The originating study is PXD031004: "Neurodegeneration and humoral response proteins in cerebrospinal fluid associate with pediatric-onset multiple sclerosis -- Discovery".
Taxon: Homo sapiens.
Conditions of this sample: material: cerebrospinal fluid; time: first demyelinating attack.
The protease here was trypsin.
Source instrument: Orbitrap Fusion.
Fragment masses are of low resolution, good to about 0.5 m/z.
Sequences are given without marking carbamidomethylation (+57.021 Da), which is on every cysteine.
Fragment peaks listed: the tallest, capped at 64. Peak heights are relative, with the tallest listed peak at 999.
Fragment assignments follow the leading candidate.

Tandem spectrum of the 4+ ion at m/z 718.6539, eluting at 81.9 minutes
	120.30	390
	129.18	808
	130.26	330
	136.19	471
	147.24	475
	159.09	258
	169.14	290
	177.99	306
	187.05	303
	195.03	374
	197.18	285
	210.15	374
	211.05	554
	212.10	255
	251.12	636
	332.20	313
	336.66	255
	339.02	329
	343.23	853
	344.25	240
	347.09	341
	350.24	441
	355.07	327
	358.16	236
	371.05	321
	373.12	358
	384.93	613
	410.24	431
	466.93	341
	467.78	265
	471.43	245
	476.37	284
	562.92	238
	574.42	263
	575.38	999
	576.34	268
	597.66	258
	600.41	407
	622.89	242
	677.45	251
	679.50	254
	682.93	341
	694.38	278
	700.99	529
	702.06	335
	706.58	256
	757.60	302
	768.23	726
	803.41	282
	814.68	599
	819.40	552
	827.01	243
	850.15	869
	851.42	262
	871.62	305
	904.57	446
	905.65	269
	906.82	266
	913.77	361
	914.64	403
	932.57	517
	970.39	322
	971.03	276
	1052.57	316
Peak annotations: b6 (575.38), y17^2 (850.15), y3 (343.23), b2 (251.12), y8^2 (384.93), y16^2 (814.68), b8 (819.40), b9 (932.57), y1 (147.24), b3 (350.24), b8^2 (410.24), y6 (600.41), imm F (120.30), b9^2 (466.93), y19^2 (970.39), b20^2 (1052.57), b3-H2O (332.20), b16^2 (871.62), b6 M+1 (576.34), b7^2 or y7^2 (336.66), b13^2 (679.50), b12^2 (622.89)
Assignment: HLVPGAPFLLQALVREMSGSPASGIPVK
Conf.: firm
Backbone bonds with an ion: 13 of 27
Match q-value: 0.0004
Neutral mass: 2870.586 Da